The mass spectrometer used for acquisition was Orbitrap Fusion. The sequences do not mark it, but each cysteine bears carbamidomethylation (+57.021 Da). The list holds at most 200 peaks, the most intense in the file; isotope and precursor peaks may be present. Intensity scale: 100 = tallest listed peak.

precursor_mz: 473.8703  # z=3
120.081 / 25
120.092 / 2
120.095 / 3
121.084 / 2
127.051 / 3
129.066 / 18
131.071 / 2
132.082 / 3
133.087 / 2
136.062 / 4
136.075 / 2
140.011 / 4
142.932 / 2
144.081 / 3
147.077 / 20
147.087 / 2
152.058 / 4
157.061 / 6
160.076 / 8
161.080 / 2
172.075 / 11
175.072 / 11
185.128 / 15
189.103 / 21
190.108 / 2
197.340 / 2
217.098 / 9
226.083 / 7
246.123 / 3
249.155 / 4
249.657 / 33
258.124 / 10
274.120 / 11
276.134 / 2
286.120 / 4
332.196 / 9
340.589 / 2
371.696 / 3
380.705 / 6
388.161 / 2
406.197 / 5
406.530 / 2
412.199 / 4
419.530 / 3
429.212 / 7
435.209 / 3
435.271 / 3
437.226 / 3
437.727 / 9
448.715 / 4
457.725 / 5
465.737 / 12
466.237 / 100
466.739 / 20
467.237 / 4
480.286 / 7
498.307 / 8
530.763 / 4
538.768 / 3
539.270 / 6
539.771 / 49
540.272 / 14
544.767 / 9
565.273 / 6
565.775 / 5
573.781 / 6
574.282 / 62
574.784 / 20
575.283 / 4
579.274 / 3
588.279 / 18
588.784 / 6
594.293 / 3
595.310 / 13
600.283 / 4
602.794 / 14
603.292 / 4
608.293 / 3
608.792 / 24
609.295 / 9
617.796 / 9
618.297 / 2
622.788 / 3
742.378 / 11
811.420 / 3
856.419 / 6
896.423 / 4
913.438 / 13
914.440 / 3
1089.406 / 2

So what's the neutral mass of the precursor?
Using (m/z − 1.00728) × 3, the mass is 1418.589 Da.

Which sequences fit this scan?
SSS[Phospho]FGNFDR[Label:13C(6)15N(4)]FR[Label:13C(6)15N(4)]
Assignment confidence: confident

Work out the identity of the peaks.
466.237 [y7++], 574.282 [y9-H3PO4++], 539.771 [y8++], 249.657 [y3++], 120.081 [F immonium], 574.784 [y9-H3PO4++ iso1], 147.077 [a2], 466.739 [y7++ iso1], 185.128 [y1], 540.272 [y8++ iso1], 172.075 [internal GN], 175.072 [b2], 437.727 [y6++], 617.796 [y10-H3PO4++], 332.196 [y2], 498.307 [y3], 429.212 [y6-NH3++], 157.061 [b2-H2O], 380.705 [y5++], 457.725 [y7-NH3++], 575.283 [y9-H3PO4++ iso2], 467.237 [y7++ iso2], 530.763 [y8-H2O++], 371.696 [y5-H2O++], 144.081 [internal GN-CO], 618.297 [y10-H3PO4++ iso1], 121.084 [F immonium iso1]

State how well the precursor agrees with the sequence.
The expected m/z is 473.8700, making the error +0.5 ppm.

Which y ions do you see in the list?
y1, y2, y3, y5, y6, y7 and y8.